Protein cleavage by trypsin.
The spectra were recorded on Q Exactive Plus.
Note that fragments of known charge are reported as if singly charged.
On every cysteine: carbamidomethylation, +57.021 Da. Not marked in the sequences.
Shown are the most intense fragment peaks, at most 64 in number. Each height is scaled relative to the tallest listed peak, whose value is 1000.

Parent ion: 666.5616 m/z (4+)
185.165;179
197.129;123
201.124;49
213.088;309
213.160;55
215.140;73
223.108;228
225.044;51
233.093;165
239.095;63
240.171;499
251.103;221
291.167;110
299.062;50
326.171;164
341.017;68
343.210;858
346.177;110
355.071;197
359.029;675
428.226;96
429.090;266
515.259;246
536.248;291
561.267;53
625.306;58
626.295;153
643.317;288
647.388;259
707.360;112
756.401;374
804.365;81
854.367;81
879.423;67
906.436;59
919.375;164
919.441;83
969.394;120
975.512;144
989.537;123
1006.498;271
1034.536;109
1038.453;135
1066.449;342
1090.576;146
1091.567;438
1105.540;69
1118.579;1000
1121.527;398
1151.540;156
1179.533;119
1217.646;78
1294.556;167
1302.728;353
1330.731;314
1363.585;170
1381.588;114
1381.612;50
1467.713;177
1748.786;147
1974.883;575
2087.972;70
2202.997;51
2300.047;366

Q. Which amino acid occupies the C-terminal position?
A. Lysine (K).

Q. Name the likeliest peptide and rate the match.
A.
- YSLPDLPEHDDFIDSYLQSHSGK, probability 0.99

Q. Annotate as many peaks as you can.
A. 223.108: a2 | 233.093: b2-H2O | 251.103: b2 | 291.167: y3 | 326.171: internal-LPD | 346.177: b3-H2O | 428.226: y4 | 515.259: y5 | 561.267: y10(2+) | 625.306: y6-H2O | 626.295: y6-NH3 | 643.317: y6 | 756.401: y7 | 1006.498: y9 | 1121.527: y10 | 1748.786: y15 | 1974.883: y17 | 2087.972: y18 | 2202.997: y19 | 2300.047: y20

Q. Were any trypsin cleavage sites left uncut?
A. Count: 0.